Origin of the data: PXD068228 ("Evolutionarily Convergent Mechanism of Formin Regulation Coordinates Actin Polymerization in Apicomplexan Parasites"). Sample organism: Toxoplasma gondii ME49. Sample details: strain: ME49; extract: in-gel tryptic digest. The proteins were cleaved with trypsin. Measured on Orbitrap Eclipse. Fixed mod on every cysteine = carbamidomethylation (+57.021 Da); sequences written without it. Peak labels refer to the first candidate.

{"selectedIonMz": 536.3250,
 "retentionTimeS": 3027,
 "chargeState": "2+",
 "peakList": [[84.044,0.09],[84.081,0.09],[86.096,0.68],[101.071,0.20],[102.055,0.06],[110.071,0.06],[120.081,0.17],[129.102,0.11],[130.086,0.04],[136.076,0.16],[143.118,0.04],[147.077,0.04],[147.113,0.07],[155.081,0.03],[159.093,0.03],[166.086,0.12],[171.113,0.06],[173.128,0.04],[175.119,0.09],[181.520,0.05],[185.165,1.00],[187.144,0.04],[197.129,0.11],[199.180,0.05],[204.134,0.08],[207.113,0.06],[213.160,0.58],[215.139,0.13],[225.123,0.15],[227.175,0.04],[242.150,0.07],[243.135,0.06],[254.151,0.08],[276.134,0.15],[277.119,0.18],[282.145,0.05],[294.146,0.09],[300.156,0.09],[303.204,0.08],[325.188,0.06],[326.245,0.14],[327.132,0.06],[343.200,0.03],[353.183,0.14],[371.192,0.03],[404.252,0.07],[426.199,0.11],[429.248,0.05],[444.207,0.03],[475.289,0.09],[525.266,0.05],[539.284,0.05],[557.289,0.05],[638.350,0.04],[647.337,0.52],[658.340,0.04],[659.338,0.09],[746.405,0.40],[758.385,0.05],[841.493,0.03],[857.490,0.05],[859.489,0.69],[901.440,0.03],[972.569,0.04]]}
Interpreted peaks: 147.11 = y1, 204.13 = y2, 303.20 = y3, 404.25 = y4, 475.29 = y5, 647.34 = y7, 746.41 = y8, 859.49 = y9, 972.57 = y10, 213.16 = b2, 326.25 = b3, 129.10 = y1-18, 130.09 = y1-17, 185.17 = a2, 199.18 = IL-28 internal, 227.18 = IL internal, 84.08 = immonium K-17, 86.10 = immonium L/I
Sequence: VILVGDATVGK
Chance of being right: 99%
Calculated mass: 1070.6336 Da | Share of listed intensity explained: 58% | Cleavages seen: 9 of 10 | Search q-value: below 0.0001 | Source protein: Rab11b (TGME49_320480, A0A125YTY7) | Protein positions: 14-24 | Organism: Toxoplasma gondii